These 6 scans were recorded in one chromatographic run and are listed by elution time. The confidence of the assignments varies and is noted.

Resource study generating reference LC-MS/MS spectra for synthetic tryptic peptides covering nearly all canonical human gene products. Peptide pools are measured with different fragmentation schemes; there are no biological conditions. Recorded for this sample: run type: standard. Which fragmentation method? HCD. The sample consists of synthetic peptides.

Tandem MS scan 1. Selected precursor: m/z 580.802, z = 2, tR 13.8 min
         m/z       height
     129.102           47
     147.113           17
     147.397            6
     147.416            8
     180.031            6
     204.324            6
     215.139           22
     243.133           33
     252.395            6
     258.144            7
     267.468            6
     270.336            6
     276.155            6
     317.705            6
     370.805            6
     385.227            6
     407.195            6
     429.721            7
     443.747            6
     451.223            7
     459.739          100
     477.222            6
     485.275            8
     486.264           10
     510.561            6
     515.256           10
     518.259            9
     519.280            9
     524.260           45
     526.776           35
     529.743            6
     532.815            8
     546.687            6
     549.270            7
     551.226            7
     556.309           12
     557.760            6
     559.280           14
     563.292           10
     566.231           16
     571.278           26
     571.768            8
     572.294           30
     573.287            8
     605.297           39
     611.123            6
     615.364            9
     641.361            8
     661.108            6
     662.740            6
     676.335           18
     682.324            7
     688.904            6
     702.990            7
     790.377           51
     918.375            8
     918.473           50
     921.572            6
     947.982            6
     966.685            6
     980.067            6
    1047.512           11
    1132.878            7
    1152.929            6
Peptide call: IEKNAPTMEK, probability 99%
Observed mass: 1159.589 Da
Annotation: [(147.113, "y1"), (276.155, "y2"), (407.195, "y3"), (605.297, "y5"), (676.335, "y6"), (790.377, "y7"), (918.473, "y8"), (459.739, "y8 2+"), (1047.512, "y9"), (524.260, "y9 2+"), (243.133, "b2"), (485.275, "b4"), (556.309, "b5"), (129.102, "y1-H2O"), (258.144, "y2-H2O"), (451.223, "y8-NH3 2+"), (515.256, "y9-H2O 2+"), (215.139, "a2"), (572.294, "precursor-NH3 2+")]

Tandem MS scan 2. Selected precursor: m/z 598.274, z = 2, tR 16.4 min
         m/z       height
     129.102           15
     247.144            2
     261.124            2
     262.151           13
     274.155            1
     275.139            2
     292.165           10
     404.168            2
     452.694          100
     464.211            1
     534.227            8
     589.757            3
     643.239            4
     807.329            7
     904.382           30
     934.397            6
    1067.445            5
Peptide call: KYPPMDSDSR, probability 99%
Observed mass: 1194.533 Da
Annotation: [(262.151, "y2"), (464.211, "y4"), (807.329, "y7"), (404.168, "y7 2+"), (904.382, "y8"), (452.694, "y8 2+"), (1067.445, "y9"), (534.227, "y9 2+"), (292.165, "b2"), (934.397, "b8"), (274.155, "b2-H2O"), (275.139, "b2-NH3"), (589.757, "precursor-NH3 2+"), (261.124, "int(YP)"), (643.239, "int(PPMDSD)")]

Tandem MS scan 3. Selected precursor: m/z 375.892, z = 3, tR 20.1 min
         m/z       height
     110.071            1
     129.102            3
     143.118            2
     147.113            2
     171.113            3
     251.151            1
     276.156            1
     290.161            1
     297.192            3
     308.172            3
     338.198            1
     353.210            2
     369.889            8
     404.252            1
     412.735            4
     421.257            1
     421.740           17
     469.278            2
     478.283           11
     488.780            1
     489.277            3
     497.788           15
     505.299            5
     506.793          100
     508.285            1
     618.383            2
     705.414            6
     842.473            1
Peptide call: LGIHSLTKEK, probability 99%
Observed mass: 1124.654 Da
Annotation: [(147.113, "y1"), (276.156, "y2"), (404.252, "y3"), (505.299, "y4"), (618.383, "y5"), (705.414, "y6"), (353.210, "y6 2+"), (842.473, "y7"), (421.740, "y7 2+"), (478.283, "y8 2+"), (506.793, "y9 2+"), (338.198, "y9 3+"), (171.113, "b2"), (421.257, "b4"), (508.285, "b5"), (129.102, "y1-H2O"), (412.735, "y7-H2O 2+"), (469.278, "y8-H2O 2+"), (497.788, "y9-H2O 2+"), (143.118, "a2"), (369.889, "precursor-H2O 3+"), (251.151, "int(IH)"), (308.172, "int(GIH)"), (110.071, "imm. H")]

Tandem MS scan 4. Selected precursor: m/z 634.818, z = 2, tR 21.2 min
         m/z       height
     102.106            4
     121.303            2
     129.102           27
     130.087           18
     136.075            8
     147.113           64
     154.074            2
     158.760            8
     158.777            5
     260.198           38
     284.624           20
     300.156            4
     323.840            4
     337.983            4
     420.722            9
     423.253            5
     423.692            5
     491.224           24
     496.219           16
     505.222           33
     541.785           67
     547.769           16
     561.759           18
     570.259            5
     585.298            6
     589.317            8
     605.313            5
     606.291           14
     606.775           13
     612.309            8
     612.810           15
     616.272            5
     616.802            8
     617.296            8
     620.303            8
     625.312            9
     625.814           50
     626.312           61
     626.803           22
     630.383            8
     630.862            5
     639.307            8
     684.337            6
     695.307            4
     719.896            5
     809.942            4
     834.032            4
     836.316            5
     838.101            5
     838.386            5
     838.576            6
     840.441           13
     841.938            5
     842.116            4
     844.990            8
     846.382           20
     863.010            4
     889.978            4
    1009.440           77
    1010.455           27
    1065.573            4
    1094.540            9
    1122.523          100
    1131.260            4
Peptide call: GEIERC[+57.0215]TYIK, probability 99%
Observed mass: 1267.621 Da
Annotation: [(147.113, "y1"), (260.198, "y2"), (423.253, "y3"), (684.337, "y5"), (840.441, "y6"), (420.722, "y6 2+"), (541.785, "y8 2+"), (300.156, "b3"), (585.298, "b5"), (846.382, "b7"), (423.692, "b7 2+"), (1009.440, "b8"), (505.222, "b8 2+"), (1122.523, "b9"), (561.759, "b9 2+"), (129.102, "y1-H2O"), (130.087, "y1-NH3"), (496.219, "b8-H2O 2+"), (625.814, "precursor-H2O 2+"), (626.312, "precursor-NH3 2+"), (136.075, "imm. Y")]

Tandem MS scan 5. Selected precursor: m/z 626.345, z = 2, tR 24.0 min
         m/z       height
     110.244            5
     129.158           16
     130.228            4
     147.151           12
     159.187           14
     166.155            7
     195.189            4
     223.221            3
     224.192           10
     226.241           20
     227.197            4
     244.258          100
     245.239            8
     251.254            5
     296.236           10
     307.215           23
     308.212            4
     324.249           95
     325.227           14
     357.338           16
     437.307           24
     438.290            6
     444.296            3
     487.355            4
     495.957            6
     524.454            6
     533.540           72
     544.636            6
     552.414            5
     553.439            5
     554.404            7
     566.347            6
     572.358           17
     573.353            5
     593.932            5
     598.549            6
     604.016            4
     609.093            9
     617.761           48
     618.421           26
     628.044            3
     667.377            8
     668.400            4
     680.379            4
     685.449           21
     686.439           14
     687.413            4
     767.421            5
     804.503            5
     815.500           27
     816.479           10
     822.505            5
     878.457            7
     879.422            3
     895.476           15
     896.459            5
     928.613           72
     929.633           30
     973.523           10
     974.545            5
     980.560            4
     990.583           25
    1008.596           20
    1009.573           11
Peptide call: WHIENSKLPK, probability 60%
Observed mass: 1250.675 Da
Annotation: [(668.400, "y6-H2O")]

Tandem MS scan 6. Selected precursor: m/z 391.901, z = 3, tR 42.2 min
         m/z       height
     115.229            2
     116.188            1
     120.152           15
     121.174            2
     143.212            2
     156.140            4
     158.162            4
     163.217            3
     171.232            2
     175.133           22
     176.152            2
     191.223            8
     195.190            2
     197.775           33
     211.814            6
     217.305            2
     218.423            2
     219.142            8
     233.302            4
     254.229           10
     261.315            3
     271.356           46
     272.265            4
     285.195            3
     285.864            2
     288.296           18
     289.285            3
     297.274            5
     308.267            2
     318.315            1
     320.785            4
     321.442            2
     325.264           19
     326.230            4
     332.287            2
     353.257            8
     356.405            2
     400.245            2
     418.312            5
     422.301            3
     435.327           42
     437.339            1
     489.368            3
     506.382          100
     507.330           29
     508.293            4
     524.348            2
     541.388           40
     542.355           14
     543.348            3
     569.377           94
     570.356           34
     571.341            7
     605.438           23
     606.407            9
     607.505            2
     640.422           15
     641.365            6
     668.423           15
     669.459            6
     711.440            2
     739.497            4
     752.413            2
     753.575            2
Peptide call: PRAPFVAFLR, probability 60%
Observed mass: 1172.681 Da
Annotation: none